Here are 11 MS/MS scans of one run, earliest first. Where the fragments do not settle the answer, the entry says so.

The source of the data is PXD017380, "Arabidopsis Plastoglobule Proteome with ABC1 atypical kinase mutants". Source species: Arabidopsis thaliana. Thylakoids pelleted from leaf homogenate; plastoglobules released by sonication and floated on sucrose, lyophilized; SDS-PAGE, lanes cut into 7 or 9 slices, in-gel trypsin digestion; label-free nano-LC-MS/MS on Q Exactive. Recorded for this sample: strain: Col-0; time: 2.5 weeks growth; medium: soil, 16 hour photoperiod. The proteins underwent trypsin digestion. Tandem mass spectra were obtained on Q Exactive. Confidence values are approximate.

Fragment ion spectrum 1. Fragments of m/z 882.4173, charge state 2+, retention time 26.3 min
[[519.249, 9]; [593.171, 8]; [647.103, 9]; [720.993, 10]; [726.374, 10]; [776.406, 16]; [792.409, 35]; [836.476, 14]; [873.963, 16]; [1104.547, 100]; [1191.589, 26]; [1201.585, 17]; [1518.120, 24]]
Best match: LNTDESPNTP[Oxidation]GQYGVR
Confidence in the match: very weak, 25%
Alternative assignments: LNTDESP[Oxidation]NTPGQYGVR (very weak, 5%)
Same sequence; the site is what is uncertain.
Observed mass: 1762.820 Da
Peaks accounted for, assuming the first: {"792.41": "y7", "1104.55": "y10", "1191.59": "y11"}

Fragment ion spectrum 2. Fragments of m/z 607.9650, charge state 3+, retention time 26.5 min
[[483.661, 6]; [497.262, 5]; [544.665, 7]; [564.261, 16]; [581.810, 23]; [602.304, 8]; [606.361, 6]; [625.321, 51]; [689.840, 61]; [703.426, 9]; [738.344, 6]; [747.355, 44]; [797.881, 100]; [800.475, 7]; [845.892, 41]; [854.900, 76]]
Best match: INTDESPNTAN[Deamidated]RYGIR
Confidence in the match: weak, 45%
Alternative assignments: INTDESPN[Deamidated]TANRYGIR (weak, 40%)
Same sequence; the site is what is uncertain.
Observed mass: 1820.873 Da
Peaks accounted for, assuming the first: {"581.81": "y10^2", "625.32": "y11^2", "689.84": "y12^2", "738.34": "y13-H2O^2", "747.36": "y13^2", "797.88": "y14^2", "845.89": "y15-H2O^2", "854.90": "y15^2"}

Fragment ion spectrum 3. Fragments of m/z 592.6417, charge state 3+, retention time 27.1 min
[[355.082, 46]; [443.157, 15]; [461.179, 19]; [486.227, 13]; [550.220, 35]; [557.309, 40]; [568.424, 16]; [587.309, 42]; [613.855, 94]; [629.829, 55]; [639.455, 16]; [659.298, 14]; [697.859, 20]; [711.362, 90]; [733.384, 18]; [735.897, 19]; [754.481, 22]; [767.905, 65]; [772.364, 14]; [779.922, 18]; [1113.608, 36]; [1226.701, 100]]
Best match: KKVVIADC[Propionamide]GQLPM[Oxidation]SEA
Confidence in the match: very weak, 35%
Observed mass: 1774.903 Da
Peaks accounted for: {"550.22": "y5", "557.31": "b10^2", "568.42": "b5", "613.86": "b11^2", "639.46": "b6", "735.90": "b13^2", "754.48": "b7", "1113.61": "b10", "1226.70": "b11"}

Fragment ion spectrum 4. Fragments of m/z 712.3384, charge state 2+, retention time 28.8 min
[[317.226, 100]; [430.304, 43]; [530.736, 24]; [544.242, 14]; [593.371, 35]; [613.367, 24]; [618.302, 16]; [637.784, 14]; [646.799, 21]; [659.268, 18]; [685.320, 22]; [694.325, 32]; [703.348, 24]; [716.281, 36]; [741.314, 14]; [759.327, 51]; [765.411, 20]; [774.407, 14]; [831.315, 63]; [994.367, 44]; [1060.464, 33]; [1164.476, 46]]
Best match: IYDKDGDYIGIK with an aluminium ion in place of three protons (+23.958 Da); the site is not settled
Confidence in the match: strong, 90%
Source protein: PLAT domain-containing protein 1 (PLAT1, O65660)
Observed mass: 1422.662 Da
Peaks accounted for: {"430.30": "y4", "544.24": "b4", "593.37": "y5", "646.80": "y11-H2O^2", "659.27": "b5", "716.28": "b6", "765.41": "y7", "831.32": "b7", "994.37": "b8", "1164.48": "b10"}

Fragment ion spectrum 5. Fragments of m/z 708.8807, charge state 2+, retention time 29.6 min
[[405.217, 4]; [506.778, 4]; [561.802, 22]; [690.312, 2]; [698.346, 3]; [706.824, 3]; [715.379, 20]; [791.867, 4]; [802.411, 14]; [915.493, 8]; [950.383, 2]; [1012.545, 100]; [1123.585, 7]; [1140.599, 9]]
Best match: YIQPLSPTEAAAR
Confidence in the match: strong, 90%
Chemical formula: C63H101N17O20
Monoisotopic mass: 1415.7409 Da
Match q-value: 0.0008
Observed mass: 1415.747 Da
Peaks accounted for: {"405.22": "b3", "506.78": "y10^2", "561.80": "y11-H2O^2", "698.35": "y7-NH3", "715.38": "y7", "802.41": "y8", "915.49": "y9", "1012.55": "y10", "1123.59": "y11-NH3", "1140.60": "y11"}

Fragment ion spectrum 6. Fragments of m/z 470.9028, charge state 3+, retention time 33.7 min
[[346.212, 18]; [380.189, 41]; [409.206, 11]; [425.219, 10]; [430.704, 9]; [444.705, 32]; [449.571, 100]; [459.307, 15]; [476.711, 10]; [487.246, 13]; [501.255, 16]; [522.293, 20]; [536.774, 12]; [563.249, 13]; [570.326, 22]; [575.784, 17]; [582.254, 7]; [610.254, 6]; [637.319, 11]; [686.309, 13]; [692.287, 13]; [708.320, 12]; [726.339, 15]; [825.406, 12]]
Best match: M[Oxidation]IDPIVNELAQK plus an aluminium ion in place of three protons (+23.958 Da), site not determined
Confidence in the match: very weak, 35%
Observed mass: 1409.687 Da
Peaks accounted for: {"346.21": "y3", "409.21": "b4-CH4SO", "449.57": "p-CH4SO^3", "522.29": "b5-CH4SO", "575.78": "y10^2", "708.32": "y6-H2O", "726.34": "y6", "825.41": "y7"}

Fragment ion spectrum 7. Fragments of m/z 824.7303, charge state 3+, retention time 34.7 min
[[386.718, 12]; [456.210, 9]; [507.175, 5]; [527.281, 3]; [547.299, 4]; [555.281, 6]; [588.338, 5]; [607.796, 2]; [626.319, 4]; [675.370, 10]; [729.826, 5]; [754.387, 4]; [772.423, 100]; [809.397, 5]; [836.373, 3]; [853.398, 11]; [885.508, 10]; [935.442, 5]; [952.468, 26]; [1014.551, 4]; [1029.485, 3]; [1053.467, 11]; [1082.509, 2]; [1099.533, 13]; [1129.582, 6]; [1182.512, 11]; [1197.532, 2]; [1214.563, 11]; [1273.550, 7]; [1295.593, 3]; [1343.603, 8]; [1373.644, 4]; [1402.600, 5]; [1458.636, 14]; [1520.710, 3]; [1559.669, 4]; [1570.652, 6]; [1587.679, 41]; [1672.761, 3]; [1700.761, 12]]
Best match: NAGYPHNVVFDEDEIPSGVDVAK
Confidence in the match: strong, 90%
Chemical formula: C109H162N28O38
Monoisotopic mass: 2471.1605 Da
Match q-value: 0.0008
Source protein: Plastocyanin major isoform, chloroplastic (DRT112, P42699)
Observed mass: 2471.169 Da
Peaks accounted for: {"386.72": "y8^2", "456.21": "PSGVD internal", "507.18": "FDED internal", "547.30": "PHNVV internal", "555.28": "PSGVDV internal", "588.34": "y6", "675.37": "y7", "729.83": "b13^2", "772.42": "y8", "836.37": "b8-NH3", "853.40": "b8", "885.51": "y9", "935.44": "b9-NH3", "952.47": "b9", "1014.55": "y10", "1082.51": "b10-NH3", "1099.53": "b10", "1129.58": "y11", "1197.53": "b11-NH3", "1214.56": "b11", "1343.60": "b12", "1373.64": "y13", "1458.64": "b13", "1520.71": "y14", "1570.65": "b14-NH3", "1587.68": "b14", "1672.76": "a15", "1700.76": "b15"}

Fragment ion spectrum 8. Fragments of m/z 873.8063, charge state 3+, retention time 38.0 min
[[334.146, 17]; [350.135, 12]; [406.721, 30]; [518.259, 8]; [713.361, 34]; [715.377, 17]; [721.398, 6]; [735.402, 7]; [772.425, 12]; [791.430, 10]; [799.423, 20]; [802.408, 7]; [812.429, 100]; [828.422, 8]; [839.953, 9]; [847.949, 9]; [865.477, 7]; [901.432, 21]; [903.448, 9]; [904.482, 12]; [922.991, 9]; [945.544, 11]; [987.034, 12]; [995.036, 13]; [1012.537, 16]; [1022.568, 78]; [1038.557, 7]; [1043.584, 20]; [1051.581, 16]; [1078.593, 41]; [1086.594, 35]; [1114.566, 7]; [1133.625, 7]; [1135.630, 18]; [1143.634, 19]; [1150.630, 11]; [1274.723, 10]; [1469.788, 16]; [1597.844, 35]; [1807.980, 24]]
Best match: no reliable match
Observed mass: 2618.397 Da

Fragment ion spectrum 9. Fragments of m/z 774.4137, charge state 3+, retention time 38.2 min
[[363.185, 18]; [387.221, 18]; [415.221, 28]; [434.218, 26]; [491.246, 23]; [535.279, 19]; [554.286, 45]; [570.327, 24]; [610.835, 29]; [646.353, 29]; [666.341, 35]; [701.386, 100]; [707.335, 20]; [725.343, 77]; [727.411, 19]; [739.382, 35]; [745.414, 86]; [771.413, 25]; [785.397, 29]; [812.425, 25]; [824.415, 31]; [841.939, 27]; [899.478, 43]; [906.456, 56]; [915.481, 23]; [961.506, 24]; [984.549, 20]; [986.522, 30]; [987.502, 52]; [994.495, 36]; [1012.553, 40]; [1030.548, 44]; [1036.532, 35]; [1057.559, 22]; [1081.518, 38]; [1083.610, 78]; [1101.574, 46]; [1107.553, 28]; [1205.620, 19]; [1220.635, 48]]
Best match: no peptide assigned
Observed mass: 2320.219 Da

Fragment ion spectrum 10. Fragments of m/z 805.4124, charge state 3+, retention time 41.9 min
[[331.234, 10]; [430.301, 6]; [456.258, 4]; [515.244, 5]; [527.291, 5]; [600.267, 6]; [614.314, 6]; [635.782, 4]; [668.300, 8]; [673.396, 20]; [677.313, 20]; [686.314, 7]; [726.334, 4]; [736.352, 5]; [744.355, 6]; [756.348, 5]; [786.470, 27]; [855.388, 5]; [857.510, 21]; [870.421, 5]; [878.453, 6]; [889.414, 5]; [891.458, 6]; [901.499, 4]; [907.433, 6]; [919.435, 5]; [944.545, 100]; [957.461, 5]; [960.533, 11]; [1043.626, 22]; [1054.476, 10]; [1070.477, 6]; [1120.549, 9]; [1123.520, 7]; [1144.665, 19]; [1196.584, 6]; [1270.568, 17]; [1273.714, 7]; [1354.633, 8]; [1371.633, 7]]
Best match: SP[Oxidation]SQAEKYYAETVSALNEVLAK
Confidence in the match: weak, 50%
Observed mass: 2413.215 Da
Peaks accounted for: {"331.23": "y3", "430.30": "y4", "635.78": "b11^2", "673.40": "y6", "677.31": "b12-H2O^2", "686.31": "b12^2", "726.33": "b7-H2O", "744.36": "b7", "786.47": "y7", "857.51": "y8", "889.41": "b8-H2O", "891.46": "y16-NH3^2", "907.43": "b8", "919.44": "b17-H2O^2", "944.55": "y9", "1043.63": "y10", "1070.48": "b9", "1123.52": "b10-H2O", "1144.67": "y11", "1270.57": "b11", "1273.71": "y12", "1371.63": "b12"}

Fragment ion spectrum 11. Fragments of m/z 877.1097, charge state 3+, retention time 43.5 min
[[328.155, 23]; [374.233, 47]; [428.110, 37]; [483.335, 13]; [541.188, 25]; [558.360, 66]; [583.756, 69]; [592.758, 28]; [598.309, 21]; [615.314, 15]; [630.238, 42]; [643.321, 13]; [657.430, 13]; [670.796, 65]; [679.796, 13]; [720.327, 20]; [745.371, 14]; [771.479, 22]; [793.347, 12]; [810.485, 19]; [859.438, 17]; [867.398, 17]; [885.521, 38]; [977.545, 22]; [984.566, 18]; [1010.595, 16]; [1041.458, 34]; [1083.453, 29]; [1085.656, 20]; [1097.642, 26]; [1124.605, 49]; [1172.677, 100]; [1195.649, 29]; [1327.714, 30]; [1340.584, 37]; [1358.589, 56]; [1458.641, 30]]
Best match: SSPDAEKYYSETVSSLNNVLAK[Carbamidomethyl]LG
Confidence in the match: very weak, 35%
Observed mass: 2628.307 Da
Peaks accounted for: {"374.23": "y3", "483.34": "LAK[Carbamidomethyl]L internal", "558.36": "y5", "657.43": "y6", "670.80": "b12-H2O^2", "679.80": "b12^2", "720.33": "b13-H2O^2", "771.48": "y7", "885.52": "y8", "1041.46": "b9", "1085.66": "y10", "1172.68": "y11", "1340.58": "b12-H2O", "1358.59": "b12"}